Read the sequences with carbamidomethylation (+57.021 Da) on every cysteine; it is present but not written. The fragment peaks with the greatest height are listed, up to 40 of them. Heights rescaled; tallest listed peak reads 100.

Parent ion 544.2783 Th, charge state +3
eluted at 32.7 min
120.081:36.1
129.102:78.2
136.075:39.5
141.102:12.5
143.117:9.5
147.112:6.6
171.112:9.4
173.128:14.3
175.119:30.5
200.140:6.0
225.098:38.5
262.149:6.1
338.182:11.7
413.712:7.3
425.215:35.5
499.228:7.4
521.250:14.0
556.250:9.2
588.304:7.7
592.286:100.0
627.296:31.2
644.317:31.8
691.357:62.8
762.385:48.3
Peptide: SHIM[Oxidation]AAK[GG]AVANTMR [99%]
Molecular formula: C66H115N23O21S2
Calculated monoisotopic mass: 1629.8079 Da
Mass error: +3.1 ppm
Matched intensity: 56%
Cleavages seen: 9 of 13
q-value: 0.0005
Protein match: T-complex protein 1 subunit epsilon (Cct5, P80316)
Position in protein: 36-49
Order not fixed by the main ion series: S1-H2, M4-A5, N11-M13
Identified fragments:
592.286	y5
691.357	y6
762.385	y7
225.098	b2
627.296	b6
175.119	y1
521.250	y4
338.182	b3
143.117	AV-CO internal
171.112	AV internal
556.250	b5

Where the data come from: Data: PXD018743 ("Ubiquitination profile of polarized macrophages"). Sample species: Mus musculus. Sample details: material: macrophages; treatment: vehicle (PBS); extract: K-ε-GG ubiquitin remnant peptide enrichment. Protein digestion was performed with trypsin. Instrument and fragmentation method: Q Exactive, HCD.